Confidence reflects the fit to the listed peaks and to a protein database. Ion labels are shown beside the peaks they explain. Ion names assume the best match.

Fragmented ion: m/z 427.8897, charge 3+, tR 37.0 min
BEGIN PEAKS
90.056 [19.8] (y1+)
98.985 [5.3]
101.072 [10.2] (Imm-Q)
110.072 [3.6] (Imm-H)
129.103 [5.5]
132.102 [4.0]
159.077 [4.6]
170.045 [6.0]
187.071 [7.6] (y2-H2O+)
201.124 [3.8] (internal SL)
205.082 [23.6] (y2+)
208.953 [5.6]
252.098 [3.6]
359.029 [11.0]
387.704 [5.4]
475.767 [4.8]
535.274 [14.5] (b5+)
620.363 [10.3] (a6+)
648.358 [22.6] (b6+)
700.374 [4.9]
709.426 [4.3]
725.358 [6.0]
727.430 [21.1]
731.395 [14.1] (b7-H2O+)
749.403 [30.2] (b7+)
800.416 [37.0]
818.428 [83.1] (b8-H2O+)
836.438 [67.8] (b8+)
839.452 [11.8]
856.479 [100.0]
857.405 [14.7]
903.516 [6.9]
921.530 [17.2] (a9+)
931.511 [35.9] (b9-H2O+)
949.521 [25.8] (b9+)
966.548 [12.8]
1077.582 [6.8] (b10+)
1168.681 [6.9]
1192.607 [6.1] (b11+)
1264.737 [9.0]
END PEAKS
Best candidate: SPRGHLTSLQDA
Confidence: very strong, 99%
Theoretical neutral mass: 1280.6473 Da; Precursor mass error: -0.0 ppm; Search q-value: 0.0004; Source protein: Chaperone Ric-8A (RIC8A, Q9NPQ8); Position in protein: 502-513; Taxon: Homo sapiens; Precursor neutral mass: 1280.647 Da; Residues the ladder does not order: S1-H5

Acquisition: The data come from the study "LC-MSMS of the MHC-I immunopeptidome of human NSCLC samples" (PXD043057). The sample under study is from Homo sapiens. The samples were not digested with a protease. The data come from orbitrap.